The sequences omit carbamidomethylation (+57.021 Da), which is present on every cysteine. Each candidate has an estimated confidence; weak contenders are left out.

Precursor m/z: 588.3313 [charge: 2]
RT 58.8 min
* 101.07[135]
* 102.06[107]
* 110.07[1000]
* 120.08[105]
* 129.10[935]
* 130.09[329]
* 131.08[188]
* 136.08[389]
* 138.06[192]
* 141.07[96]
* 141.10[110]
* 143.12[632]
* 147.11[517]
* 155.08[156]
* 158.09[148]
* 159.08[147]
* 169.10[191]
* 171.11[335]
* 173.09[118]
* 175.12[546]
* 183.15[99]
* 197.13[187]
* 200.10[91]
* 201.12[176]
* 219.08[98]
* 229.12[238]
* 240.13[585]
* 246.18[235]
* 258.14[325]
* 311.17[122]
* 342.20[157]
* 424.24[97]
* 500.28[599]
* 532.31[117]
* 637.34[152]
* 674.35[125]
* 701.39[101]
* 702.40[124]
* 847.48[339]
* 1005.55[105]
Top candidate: GLSAPLHPGAQK
Est. probability: 0.99
Mods: none; Calculated mass: 1174.6459 Da; Precursor error: +1.9 ppm; Share of listed intensity explained: 70%; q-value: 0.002; Measured neutral mass: 1174.648 Da; Residues the ladder does not order: G1-L2, P5-L6, P8-Q11
Matched peaks: 147.11 [y1]; 500.28 [y5]; 637.34 [y6]; 847.48 [y8]; 424.24 [y8++]; 1005.55 [y10]; 171.11 [b2]; 258.14 [b3]; 129.10 [y1-H2O]; 130.09 [y1-NH3]; 240.13 [b3-H2O]; 311.17 [b4-H2O]; 143.12 [a2]; 131.08 [internal SA-CO]; 141.07 [internal SA-H2O]; 141.10 [internal AP-CO]; 155.08 [internal PG]; 159.08 [internal SA]; 169.10 [internal AP]; 200.10 [internal AQ]; 201.12 [internal LS]; 101.07 [immonium Q]; 110.07 [immonium H]

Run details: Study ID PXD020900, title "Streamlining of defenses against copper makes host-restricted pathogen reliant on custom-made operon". Origin (species): Bordetella bronchiseptica. Experimental condition: material: cells; medium: Stainer-Scholte medium. The digest was prepared with trypsin. Mass spectrometer used: Q Exactive.